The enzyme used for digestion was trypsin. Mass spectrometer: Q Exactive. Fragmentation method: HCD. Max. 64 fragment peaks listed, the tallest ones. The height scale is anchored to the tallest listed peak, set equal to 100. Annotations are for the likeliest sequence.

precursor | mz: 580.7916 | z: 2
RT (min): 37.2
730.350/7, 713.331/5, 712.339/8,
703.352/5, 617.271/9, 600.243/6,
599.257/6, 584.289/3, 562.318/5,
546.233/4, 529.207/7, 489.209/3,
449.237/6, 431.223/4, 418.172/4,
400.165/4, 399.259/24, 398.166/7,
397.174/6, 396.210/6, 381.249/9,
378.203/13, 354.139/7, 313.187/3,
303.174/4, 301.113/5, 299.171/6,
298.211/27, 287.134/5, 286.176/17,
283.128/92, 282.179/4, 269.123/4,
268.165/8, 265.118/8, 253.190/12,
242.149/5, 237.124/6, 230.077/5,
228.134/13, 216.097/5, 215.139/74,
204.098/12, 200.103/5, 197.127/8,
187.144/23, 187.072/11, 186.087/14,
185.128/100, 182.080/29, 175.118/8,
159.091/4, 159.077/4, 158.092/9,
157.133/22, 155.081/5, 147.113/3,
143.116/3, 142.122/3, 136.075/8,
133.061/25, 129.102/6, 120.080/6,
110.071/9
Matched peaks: [(133.061, "y1"), (186.087, "y2-H2O"), (187.072, "y2-NH3"), (200.103, "b2"), (204.098, "y2"), (269.123, "b3-H2O"), (287.134, "b3"), (301.113, "y3-NH3"), (398.166, "b4-NH3"), (431.223, "y4"), (529.207, "b5-NH3"), (546.233, "b5"), (599.257, "b6-H2O"), (600.243, "b6-NH3"), (617.271, "b6"), (712.339, "b7-H2O"), (713.331, "b7-NH3"), (730.350, "b7")]
Peptide: QASQMAILNAN
Reliability: 0.99
Molecular formula: C47H81N15O17S
Calculated monoisotopic mass: 1159.5656 Da
Intensity explained: 18%
Bonds covered: 7 of 10
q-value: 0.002
Observed mass: 1159.569 Da
Termini: one end was not made by the enzyme
Residues the ladder does not order: Q1-A2, Q4-M5, L8-N9